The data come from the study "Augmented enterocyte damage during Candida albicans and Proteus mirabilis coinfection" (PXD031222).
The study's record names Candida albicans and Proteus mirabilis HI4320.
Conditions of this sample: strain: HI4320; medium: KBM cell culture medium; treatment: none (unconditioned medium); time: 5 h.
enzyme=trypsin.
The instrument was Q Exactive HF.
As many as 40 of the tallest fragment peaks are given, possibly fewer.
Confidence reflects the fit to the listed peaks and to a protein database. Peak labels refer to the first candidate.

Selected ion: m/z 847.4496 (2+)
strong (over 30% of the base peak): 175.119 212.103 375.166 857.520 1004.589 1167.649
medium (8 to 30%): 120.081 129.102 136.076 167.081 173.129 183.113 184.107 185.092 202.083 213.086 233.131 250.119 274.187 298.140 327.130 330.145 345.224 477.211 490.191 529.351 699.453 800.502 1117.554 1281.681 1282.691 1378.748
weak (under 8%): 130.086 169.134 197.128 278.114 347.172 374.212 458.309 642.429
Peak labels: 175.119 y1 +R, 274.187 y2 +V, 345.224 y3 +A, 458.309 y4 +I, 529.351 y5 +A, 642.429 y6 +L, 699.453 y7 +G, 800.502 y8 +T, 857.520 y9 +G, 1004.589 y10 +F, 1167.649 y11 +Y, 1378.748 y13 +PN, 183.113 b2-H2O, 298.140 b3-H2O, 173.129 a2, 184.107 int PN-CO, 185.092 int DP-CO, 212.103 int PN, 213.086 int DP, 250.119 int NY-CO, 278.114 int NY, 327.130 int DPN, 375.166 int PNY, 490.191 int DPNY, 120.081 Imm-F, 136.076 Imm-Y
Sequences that fit:
- VTDPNYFGTGLAIAVR: 99%
PTMs: none
Precursor mass error: +0.7 ppm
Bonds covered: 12 of 15
Taxon: Proteus mirabilis
Measured neutral mass: 1692.885 Da
Order not fixed by the main ion series: V1-D3, P4-N5